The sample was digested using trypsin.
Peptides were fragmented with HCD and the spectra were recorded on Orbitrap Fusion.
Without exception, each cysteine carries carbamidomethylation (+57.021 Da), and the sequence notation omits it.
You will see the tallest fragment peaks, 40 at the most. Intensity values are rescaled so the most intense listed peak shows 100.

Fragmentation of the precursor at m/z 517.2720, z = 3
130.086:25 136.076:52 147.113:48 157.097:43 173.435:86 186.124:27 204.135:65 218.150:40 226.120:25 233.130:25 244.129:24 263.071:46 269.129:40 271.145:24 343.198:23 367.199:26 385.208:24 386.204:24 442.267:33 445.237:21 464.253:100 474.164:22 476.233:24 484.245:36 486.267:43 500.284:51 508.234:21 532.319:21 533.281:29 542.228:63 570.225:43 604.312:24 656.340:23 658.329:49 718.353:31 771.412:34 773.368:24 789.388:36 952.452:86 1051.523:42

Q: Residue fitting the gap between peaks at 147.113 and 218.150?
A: The match is alanine (A): gap 71.037, residue mass 71.037.

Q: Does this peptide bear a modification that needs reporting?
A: The answer is no.

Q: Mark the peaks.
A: {"130.086": "y1-NH3", "136.076": "imm(Y)", "147.113": "y1", "157.097": "b2", "218.150": "y2", "343.198": "internal VDK", "442.267": "internal VVDK", "604.312": "y5", "658.329": "b12-NH3++", "718.353": "y6", "789.388": "y7", "952.452": "y8", "1051.523": "y9"}

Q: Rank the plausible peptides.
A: GVVDKVYANAWEAK [high]

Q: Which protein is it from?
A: R-phenyllactate dehydratase, medium subunit (fldB, D5RC20), residues 28 to 41.

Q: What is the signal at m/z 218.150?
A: The m/z 218.150 peak is y2, meaning the last 2 residues (AK), charge 1+.

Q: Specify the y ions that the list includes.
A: y1, y2, y5, y6, y7, y8 and y9.

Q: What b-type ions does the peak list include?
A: b2.